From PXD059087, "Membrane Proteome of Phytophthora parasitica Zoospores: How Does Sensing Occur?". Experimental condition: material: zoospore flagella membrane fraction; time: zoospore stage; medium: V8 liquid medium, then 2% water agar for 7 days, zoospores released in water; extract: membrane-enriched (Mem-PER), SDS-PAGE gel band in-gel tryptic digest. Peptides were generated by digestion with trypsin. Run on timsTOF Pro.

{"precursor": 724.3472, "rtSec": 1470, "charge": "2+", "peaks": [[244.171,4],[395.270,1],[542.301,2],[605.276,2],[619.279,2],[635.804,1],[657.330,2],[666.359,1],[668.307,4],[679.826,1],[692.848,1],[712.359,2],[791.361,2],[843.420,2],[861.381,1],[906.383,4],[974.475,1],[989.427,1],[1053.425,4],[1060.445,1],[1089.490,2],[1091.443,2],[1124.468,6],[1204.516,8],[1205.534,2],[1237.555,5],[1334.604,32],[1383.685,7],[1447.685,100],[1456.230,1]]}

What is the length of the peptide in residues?
Residue count: 13.

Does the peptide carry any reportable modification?
Yes. On the peptide: oxidation on M5.

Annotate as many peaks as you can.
{"b4": 395.27, "b5": 542.30, "y11 2+": 619.28, "b6": 657.33, "y7": 791.36, "b8": 843.42, "y8": 906.38, "b9": 974.48, "y9-CH4SO": 989.43, "y9": 1053.43, "b10": 1089.49, "y10": 1124.47, "b11": 1204.52, "y11": 1237.56, "y12": 1334.60, "parent": 1447.69}

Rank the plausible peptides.
  LPLAM[Oxidation]DSVMDDPK	99%

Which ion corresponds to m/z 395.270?
m/z 395.270 is identified as b4, representing the first 4 residues (LPLA), charge 1+.

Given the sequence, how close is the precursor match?
From the calculated m/z, 724.3440, an error of +4.4 ppm follows.

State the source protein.
EGF-like domain-containing protein (L917_12624, W2KSY7), residues 84 to 96; it is shared, with other genes numbering 2.

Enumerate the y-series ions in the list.
y7, y8, y9, y10, y11 and y12.